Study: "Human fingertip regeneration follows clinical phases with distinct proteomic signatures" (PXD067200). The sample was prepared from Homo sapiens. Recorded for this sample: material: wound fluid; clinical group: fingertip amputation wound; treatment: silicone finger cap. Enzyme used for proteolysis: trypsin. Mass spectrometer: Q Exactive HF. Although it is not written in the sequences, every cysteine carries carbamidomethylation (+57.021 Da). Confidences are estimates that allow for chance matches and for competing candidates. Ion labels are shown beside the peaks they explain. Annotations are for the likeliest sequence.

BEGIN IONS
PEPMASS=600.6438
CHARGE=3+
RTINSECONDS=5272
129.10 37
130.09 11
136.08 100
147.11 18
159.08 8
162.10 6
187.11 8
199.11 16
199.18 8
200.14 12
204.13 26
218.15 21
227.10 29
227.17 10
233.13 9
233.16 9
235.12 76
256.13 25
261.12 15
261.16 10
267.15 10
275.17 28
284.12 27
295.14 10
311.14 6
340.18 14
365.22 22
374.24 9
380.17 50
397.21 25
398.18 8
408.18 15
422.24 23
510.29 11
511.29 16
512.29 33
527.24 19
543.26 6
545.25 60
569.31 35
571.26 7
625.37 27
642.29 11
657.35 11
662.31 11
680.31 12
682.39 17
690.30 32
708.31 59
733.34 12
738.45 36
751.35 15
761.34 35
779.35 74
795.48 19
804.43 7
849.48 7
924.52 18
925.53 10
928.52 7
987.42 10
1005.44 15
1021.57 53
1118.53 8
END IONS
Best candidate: no reliable match
Measured neutral mass: 1798.910 Da